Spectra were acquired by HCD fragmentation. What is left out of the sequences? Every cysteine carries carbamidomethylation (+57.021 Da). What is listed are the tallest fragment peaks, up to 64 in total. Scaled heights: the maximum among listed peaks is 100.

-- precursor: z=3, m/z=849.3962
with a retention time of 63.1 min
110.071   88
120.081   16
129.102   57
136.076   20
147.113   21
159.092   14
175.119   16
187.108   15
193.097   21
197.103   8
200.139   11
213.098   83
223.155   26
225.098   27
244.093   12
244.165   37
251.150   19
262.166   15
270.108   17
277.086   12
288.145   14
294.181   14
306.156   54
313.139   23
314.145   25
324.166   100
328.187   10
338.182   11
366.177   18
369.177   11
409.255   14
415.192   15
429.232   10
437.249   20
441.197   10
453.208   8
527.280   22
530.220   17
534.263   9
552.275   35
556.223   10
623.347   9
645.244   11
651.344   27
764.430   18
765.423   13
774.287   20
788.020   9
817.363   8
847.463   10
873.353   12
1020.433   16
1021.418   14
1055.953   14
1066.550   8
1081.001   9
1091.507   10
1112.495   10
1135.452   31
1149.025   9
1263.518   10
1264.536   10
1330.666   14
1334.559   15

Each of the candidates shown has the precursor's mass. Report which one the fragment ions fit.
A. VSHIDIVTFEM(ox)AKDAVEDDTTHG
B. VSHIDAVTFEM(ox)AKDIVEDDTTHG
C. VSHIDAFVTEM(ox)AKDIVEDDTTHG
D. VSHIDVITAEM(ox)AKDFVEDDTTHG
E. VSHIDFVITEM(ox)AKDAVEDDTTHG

D
Number of matched b and y ions: 12 for A, 11 for B, 11 for C, 15 for D and 11 for E.

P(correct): 0.99
Identified fragments:
y2	213.098
y3	314.145
y4	415.192
y5	530.220
y6	645.244
y7	774.287
y8	873.353
y9	1020.433
y10	1135.452
b2	187.108
b3	324.166
b4	437.249
b5	552.275
b6	651.344
b7	764.430
b3-H2O	306.156
b5-H2O	534.263
b8-H2O	847.463
a4	409.255
a6	623.347
int(SH-CO)	197.103
int(AK)	200.139
int(HI-CO)	223.155
int(SH)	225.098
int(HI)	251.150
int(EM(ox))	277.086
int(IDV)	328.187
int(SHI)	338.182
int(HID)	366.177
int(DVIT)	429.232
int(SHID)	453.208
imm H	110.071
imm F	120.081